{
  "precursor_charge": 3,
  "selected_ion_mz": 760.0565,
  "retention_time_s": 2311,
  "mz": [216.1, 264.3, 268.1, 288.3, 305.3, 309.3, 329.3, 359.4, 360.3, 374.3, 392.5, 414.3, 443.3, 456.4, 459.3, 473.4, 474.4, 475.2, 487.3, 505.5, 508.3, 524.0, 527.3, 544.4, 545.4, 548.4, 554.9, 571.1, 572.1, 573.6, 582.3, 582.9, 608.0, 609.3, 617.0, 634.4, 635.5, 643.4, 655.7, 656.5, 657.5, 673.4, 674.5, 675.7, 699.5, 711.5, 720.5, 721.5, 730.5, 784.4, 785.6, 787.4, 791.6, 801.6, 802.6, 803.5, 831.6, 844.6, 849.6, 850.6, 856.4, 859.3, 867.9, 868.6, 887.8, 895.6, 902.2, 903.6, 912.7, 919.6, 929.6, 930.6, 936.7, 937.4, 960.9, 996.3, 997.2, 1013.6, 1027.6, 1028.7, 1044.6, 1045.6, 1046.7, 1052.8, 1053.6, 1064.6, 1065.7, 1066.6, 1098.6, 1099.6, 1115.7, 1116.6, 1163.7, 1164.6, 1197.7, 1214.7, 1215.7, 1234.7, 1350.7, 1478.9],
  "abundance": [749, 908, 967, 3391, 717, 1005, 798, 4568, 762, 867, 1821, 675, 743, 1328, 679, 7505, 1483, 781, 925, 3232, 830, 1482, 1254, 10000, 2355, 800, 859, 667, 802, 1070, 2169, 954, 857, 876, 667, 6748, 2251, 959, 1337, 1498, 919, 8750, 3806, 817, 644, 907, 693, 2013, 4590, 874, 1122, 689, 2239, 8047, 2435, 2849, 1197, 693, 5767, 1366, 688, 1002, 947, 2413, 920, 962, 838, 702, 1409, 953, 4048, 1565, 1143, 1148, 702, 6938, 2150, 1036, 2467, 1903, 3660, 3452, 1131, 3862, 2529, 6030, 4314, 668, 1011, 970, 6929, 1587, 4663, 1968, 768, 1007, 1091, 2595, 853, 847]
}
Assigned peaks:
y2	288.3
y3	359.4
y4	473.4
y5	544.4
y6	673.4
y7	801.6
y8	929.6
y9	1044.6
y10	1115.7
y11	1214.7
y11++	608.0
y16++	887.8
b2	505.5
b3	634.4
b4	721.5
b5	849.6
b6	936.7
b7	1064.6
b8	1163.7
b9	1234.7
b12++	803.5
b14++	903.6
b16++	996.3
b17++	1052.8
y4-NH3	456.4
y9-NH3	1027.6
y10-NH3	1098.6
y11-NH3	1197.7
b5-H2O	831.6
b11-H2O++	730.5
y3 isotope	360.3
y4 isotope	474.4
y5 isotope	545.4
b3 isotope	635.5
y6 isotope	674.5
y7 isotope	802.6
b5 isotope	850.6
y8 isotope	930.6
y9-NH3 isotope	1028.7
b7 isotope	1065.7
y10 isotope	1116.6
b8 isotope	1164.6
Plausible peptides:
#1 (itraq8)-SLESQSQVADQQEANALR (confident, 99%)
Mods: an iTRAQ 8-plex tag on the N-terminus
Molecular formula: C86[13C]7H156N29[15N]O36
Calculated mass: 2277.1504 Da
Precursor mass error: -1.2 ppm
Matched intensity: 69%
Backbone bonds with an ion: 16 of 17
Residues the ladder does not order: S1-L2

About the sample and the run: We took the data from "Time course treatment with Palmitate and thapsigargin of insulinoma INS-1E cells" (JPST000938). The material is from Rattus rattus. Recorded for this sample: material: INS-1E insulinoma cells; strain: INS-1E. Proteins were digested with trypsin. The mass spectrometer used was LTQ Orbitrap Velos, with CID as the fragmentation method. Expect fragment mass errors of up to 0.5 m/z.